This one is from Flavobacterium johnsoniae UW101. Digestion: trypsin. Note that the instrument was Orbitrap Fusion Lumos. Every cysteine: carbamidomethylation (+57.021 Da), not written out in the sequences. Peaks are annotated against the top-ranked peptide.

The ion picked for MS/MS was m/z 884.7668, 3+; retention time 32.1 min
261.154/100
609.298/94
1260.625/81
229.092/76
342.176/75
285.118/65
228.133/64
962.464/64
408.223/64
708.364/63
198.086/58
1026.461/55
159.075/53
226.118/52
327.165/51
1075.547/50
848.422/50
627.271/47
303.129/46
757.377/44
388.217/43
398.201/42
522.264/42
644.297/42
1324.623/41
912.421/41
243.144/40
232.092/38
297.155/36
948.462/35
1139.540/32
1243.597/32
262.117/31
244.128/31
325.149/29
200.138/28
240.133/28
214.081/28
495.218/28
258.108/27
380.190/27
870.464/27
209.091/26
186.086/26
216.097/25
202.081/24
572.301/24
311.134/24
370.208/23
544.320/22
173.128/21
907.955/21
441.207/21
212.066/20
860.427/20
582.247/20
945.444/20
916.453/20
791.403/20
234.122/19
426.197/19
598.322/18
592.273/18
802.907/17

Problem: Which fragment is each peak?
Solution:
261.154	y2 +NK
408.223	y3 +F
522.264	y4 +N
609.298	y5 +S
708.364	y6 +V
912.421	y8 +GM[+15.9949]
1026.461	y9 +N
1139.540	y10 +I
1324.623	y12 +GQ
948.462	y17 2+
159.075	b2 +AS
216.097	b3 +G
303.129	b4 +S
644.297	b7 +LNN
757.377	b8 +I
870.464	b9 +L
243.144	y2-H2O
244.128	y2-NH3
592.273	y5-NH3
791.403	y7-CH4SO
848.422	y8-CH4SO
962.464	y9-CH4SO
1075.547	y10-CH4SO
1260.625	y12-CH4SO
198.086	b3-H2O
285.118	b4-H2O
398.201	b5-H2O
627.271	b7-NH3
186.086	internal-GQ
200.138	internal-LN-CO
202.081	internal-SN
214.081	internal-SGS-H2O
228.133	internal-LN
229.092	internal-NN
232.092	internal-SGS
234.122	internal-NF-CO
262.117	internal-NF
342.176	internal-LNN

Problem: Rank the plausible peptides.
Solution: ASGSLNNILDTNKGQINGM[+15.9949]VSNFNK
Match confidence: 0.99
Alternatives: none close

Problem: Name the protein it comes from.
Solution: Mammalian cell entry related domain protein (Fjoh_4584, A5FB31), residues 192 to 216.

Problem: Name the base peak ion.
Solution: The peak at m/z 261.154 comes from y2, that is, the last 2 residues (NK), charge 1+.

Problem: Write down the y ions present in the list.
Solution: y2, y3, y4, y5, y6, y8, y9, y10, y12 and y17.